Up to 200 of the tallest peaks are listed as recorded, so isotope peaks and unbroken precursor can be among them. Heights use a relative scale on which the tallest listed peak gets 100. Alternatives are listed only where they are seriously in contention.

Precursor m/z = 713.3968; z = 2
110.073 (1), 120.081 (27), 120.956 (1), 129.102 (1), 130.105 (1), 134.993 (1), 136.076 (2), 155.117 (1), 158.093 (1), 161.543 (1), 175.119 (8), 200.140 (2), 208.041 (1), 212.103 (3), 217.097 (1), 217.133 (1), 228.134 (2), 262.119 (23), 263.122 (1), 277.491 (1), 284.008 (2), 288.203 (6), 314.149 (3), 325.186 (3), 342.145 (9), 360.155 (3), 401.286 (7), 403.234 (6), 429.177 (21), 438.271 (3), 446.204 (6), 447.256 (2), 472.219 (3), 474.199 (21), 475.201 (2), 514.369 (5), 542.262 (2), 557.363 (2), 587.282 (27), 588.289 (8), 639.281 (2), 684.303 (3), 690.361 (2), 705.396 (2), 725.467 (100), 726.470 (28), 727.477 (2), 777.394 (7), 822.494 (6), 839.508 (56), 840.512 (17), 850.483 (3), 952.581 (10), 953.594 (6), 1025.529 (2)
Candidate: [-17.0265]-QTFNLNPNLILR - 0.99
Mods: cyclisation to pyroglutamate on the N-terminus; Molecular formula: C65H104N18O18; Calculated mass: 1424.7776 Da; Precursor error: +1.0 ppm; Intensity explained: 80%; Cleavages seen: 8 of 11; Protein match: Zinc finger protein 621 (ZNF621, Q6ZSS3); Residues: 134-145; Organism: Homo sapiens; Measured neutral mass: 1424.779 Da; Residues the ladder does not order: Q1-F3, P7-N8
Fragment ions: 120.08 is immonium F; 158.09 is y1-NH3; 175.12 is y1; 200.14 is internal-NL-CO; 212.10 is internal-NP; 228.13 is internal-NL; 262.12 is internal-FN; 263.12 is internal-FN isotope; 288.20 is y2; 325.19 is internal-LNP; 342.15 is b3-H2O; 360.16 is b3; 401.29 is y3; 438.27 is internal-PNLI; 446.20 is a4; 474.20 is b4; 475.20 is b4 isotope; 514.37 is y4; 587.28 is b5; 588.29 is b5 isotope; 684.30 is b6-NH3; 725.47 is y6; 726.47 is y6 isotope; 727.48 is y6 2nd isotope; 839.51 is y7; 840.51 is y7 isotope

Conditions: This sample is of Homo sapiens origin. The protease used was trypsin. The fragmentation method was HCD.